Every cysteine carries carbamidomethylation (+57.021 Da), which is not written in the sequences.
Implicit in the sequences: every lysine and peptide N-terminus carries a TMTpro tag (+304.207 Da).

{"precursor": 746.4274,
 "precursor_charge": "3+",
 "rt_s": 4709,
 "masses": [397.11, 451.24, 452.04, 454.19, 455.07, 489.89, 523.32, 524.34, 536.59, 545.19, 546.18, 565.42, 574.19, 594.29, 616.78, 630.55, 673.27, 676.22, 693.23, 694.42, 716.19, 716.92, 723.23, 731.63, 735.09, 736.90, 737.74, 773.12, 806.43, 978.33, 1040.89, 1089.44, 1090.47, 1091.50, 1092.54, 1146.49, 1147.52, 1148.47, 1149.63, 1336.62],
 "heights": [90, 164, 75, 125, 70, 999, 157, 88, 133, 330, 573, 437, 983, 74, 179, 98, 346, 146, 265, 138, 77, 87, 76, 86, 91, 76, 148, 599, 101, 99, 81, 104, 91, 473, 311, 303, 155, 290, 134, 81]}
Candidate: FAAQANAIGPWIQNK
Confidence in the match: confident
Competing matches: none in contention
Calculated mass: 2236.2614 Da | Matched intensity: 83% | Protein: Alpha-actinin-2 (ACTN2, P35609) | Location: 642-656 | Taxon: Homo sapiens | Precursor neutral mass: 2236.260 Da | Peptide ends: one end was not made by the enzyme | Residues whose order the peaks leave open: F1-A2, Q4-A5, P10-W11
Fragment matches:
  397.11 b(5)++
  451.24 y(1)
  454.19 b(6)++
  489.89 b(7)++
  523.32 b(2)
  545.19 y(6)++
  546.18 b(8)++
  565.42 y(2)
  574.19 y(7)++
  594.29 b(3)
  630.55 y(8)++
  676.22 y(3)-NH3
  693.23 y(3)
  694.42 y(3) 13C
  716.19 b(11)++
  723.23 y(10)++
  773.12 b(12)++
  806.43 y(4)
  978.33 b(7)
  1089.44 y(6)
  1090.47 y(6) 13C
  1091.50 b(8)
  1092.54 b(8) 13C
  1146.49 y(7)
  1147.52 y(7) 13C
  1148.47 b(9)
  1149.63 b(9) 13C

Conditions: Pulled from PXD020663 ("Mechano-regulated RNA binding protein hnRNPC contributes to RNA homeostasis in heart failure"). Source species: Homo sapiens. The study asks how extracellular matrix remodelling in heart failure changes the RNA-binding protein hnRNPC, its localisation to the sarcomeric Z-disk, and alternative splicing. The proteomics part uses hnRNPC immunoprecipitation and TMT-labelled quantitative proteomics. Digestion: trypsin. Measured on Orbitrap Fusion Lumos (CID). Expect fragment mass errors of up to 0.5 m/z.